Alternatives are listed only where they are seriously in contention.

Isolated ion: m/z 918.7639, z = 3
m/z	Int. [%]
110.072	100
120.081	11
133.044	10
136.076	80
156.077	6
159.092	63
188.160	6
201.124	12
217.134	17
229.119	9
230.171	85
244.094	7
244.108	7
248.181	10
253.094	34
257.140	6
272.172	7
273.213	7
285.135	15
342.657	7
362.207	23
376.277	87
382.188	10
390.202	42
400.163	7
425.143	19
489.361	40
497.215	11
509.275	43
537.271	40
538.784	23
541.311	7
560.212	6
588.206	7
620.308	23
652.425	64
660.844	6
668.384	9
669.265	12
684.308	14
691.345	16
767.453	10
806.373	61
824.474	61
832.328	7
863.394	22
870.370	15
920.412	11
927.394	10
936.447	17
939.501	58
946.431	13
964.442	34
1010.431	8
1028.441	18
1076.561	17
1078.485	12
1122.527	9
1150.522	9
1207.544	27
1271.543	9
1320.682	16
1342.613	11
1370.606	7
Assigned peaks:
| m/z | ion |
|---|---|
| 376.277 | y1 +K(tmt) |
| 489.361 | y2 +L |
| 652.425 | y3 +Y |
| 767.453 | y4 +D |
| 824.474 | y5 +G |
| 939.501 | y6 +D |
| 1076.561 | y7 +H |
| 538.784 | y7++ |
| 1320.682 | y9 +PF |
| 660.844 | y9++ |
| 390.202 | b1 +(tmt)-C(cam) |
| 537.271 | b2 +F |
| 684.308 | b3 +M(ox) |
| 870.370 | b5 +AN(deam) |
| 927.394 | b6 +G |
| 1028.441 | b7 +T |
| 1271.543 | b9 +WG |
| 620.308 | b3-CH4SO |
| 691.345 | b4-CH4SO |
| 806.373 | b5-CH4SO |
| 863.394 | b6-CH4SO |
| 964.442 | b7-CH4SO |
| 1010.431 | b7-H2O |
| 1150.522 | b8-CH4SO |
| 1207.544 | b9-CH4SO |
| 1370.606 | b10-CH4SO |
| 362.207 | a1 |
| 509.275 | a2 |
| 244.094 | int(AN(deam)G) |
| 244.108 | int(WG) |
| 253.094 | int(HD) |
| 257.140 | int(FH-CO) |
| 285.135 | int(FH) |
| 382.188 | int(PFH) |
| 400.163 | int(FHD) |
| 425.143 | int(HDGD) |
| 497.215 | int(PFHD) |
| 669.265 | int(PFHDGD) |
| 110.072 | immonium H |
| 120.081 | immonium F |
| 133.044 | immonium C(cam) |
| 136.076 | immonium Y |
| 159.092 | immonium W |
| 230.171 | intact tag |
Top candidate: (tmt)-C(cam)FM(ox)AN(deam)GTWGYPFHDGDYLK(tmt)
Confidence in the match: 0.99
Chemical formula: C121[13C]8H178N26[15N]2O35S2 | Calculated mass: 2753.2660 Da | Backbone bonds with an ion: 15 of 18 | Protein: Transmembrane 4 L6 family member 4 (Tm4sf4, Q91XD3) | Measured neutral mass: 2753.270 Da | Order taken from the database: A4-N5, W8-G9, P11-F12

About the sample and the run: The origin of the sample is Mus musculus. The sample: strain: C57BL/6J; material: pancreatic islets.